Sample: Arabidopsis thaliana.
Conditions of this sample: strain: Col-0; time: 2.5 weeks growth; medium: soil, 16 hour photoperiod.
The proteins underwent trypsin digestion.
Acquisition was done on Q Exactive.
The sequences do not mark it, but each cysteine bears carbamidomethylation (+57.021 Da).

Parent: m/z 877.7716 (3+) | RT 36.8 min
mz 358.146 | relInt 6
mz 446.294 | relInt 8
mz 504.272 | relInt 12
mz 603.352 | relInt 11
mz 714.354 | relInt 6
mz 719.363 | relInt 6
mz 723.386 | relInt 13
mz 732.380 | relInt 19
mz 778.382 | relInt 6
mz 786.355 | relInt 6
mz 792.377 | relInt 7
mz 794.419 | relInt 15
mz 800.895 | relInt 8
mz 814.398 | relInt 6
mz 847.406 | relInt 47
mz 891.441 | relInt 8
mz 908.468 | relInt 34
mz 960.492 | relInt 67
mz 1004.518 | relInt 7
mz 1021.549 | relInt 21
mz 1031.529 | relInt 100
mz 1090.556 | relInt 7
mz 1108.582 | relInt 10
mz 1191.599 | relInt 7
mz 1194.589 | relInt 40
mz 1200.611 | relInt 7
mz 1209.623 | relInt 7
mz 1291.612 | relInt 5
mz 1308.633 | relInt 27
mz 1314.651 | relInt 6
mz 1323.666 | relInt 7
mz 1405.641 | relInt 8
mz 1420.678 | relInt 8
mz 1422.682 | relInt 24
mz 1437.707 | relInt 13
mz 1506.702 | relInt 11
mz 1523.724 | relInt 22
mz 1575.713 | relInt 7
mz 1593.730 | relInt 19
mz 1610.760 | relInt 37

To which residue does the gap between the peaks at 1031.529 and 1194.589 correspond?
That is a gap of 163.060, so it matches tyrosine (Y) (residue mass 163.063).

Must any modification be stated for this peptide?
The answer is no.

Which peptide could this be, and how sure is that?
FAKVNYANISTNNYALDEVEEVK (confidence 99%)

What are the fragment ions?
504.272 = y(4), 719.363 = b(13)^2, 723.386 = b(6), 732.380 = y(6), 792.377 = b(14)-17^2, 794.419 = b(7), 800.895 = b(14)^2, 847.406 = y(7), 891.441 = b(8)-17, 908.468 = b(8), 960.492 = y(8), 1004.518 = b(9)-17, 1021.549 = b(9), 1031.529 = y(9), 1108.582 = b(10), 1194.589 = y(10), 1209.623 = b(11), 1291.612 = y(11)-17, 1308.633 = y(11), 1323.666 = b(12), 1405.641 = y(12)-17, 1420.678 = b(13)-17, 1422.682 = y(12), 1437.707 = b(13), 1506.702 = y(13)-17, 1523.724 = y(13), 1593.730 = y(14)-17, 1610.760 = y(14)

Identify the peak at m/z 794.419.
m/z 794.419 = b(7); the first 7 residues (FAKVNYA), charge 1+.